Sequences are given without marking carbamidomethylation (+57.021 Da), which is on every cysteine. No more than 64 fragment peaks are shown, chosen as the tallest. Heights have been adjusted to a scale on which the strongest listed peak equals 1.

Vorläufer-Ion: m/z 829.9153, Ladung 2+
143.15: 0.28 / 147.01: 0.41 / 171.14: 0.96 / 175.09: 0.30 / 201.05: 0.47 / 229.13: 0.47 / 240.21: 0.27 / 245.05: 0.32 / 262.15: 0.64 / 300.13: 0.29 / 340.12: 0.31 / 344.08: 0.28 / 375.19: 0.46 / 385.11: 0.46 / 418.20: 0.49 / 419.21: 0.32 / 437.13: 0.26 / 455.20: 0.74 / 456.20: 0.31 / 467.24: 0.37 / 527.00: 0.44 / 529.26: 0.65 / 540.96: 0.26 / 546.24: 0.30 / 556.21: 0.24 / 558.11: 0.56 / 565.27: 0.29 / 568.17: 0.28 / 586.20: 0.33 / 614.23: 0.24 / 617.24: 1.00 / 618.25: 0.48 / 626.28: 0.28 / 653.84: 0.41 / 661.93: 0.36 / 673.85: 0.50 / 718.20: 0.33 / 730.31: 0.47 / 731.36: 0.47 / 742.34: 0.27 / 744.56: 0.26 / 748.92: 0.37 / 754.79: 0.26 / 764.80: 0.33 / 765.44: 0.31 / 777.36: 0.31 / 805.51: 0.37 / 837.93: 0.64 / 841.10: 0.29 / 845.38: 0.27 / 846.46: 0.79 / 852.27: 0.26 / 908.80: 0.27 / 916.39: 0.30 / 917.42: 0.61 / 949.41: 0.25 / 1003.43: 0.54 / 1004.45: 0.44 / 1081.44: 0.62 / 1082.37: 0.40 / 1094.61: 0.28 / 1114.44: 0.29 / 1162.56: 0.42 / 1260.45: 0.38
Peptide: VALDEQSADIAQGVDK (99%)
Mods: none
Calculated monoisotopic mass: 1657.8159 Da
Cleavages seen: 11 of 15
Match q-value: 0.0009
Protein: S-adenosylmethionine synthase (metK, Q10VU5)
Position in protein: 95-110
Organism: Trichodesmium erythraeum
Termini: one end was not made by the enzyme
Residues whose order the peaks leave open: V1-A2, L3-D4, E5-Q6, G13-V14
Peak labels: 143.15 is a2 | 147.01 is y1 | 171.14 is b2 | 262.15 is y2 | 344.08 is y3-NH3 | 418.20 is y4 | 546.24 is y5 | 617.24 is y6 | 618.25 is y6 iso1 | 730.31 is y7 | 845.38 is y8 | 916.39 is y9 | 1003.43 is y10 | 1114.44 is y11-NH3 | 1260.45 is y12

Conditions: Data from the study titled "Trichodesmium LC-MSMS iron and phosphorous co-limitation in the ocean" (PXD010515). The material is from Trichodesmium erythraeum IMS101. Sample conditions: strain: IMS101. Digestion: trypsin. Instrument of acquisition: Orbitrap Fusion. Fragments were measured at unit resolution, so match them within 0.5 m/z.